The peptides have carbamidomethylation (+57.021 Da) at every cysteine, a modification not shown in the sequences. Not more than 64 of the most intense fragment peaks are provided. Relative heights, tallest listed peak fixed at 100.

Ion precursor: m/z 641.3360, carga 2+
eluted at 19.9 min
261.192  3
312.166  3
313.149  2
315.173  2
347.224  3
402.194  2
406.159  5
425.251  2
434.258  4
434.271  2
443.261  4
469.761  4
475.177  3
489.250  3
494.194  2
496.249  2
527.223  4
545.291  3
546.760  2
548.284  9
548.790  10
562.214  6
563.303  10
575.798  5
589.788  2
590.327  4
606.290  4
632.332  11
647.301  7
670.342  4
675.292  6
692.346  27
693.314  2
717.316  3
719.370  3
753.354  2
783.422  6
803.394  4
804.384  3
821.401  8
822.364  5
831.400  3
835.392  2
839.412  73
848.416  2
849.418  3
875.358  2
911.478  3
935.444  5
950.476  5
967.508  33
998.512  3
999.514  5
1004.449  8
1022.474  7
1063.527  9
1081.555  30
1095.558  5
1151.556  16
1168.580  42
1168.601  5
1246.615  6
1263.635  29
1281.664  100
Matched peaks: y3 = 347.224 | y4 = 434.258 | y5 = 563.303 | y6 = 692.346 | y7 = 839.412 | y8 = 967.508 | y9 = 1081.555 | y10 = 1168.580 | b4 = 443.261 | b5 = 590.327 | b6 = 719.370 | b7 = 848.416 | b8 = 935.444 | b9 = 1022.474 | y5-H2O = 545.291 | y7-H2O = 821.401 | y8-NH3 = 950.476 | y9-H2O = 1063.527 | y10-NH3 = 1151.556 | b4-H2O = 425.251 | precursor-H2O++ = 632.332 | precursor = 1281.664 | int FEE = 406.159
Proposed peptide: LSNKFEESSIK (prob. 0.99)
Modifications: none
Theoretical neutral mass: 1280.6612 Da
Cleavages seen: 9 of 10
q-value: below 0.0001

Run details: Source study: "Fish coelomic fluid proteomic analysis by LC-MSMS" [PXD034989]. Protein digestion was performed with trypsin. Spectra were acquired on timsTOF Pro.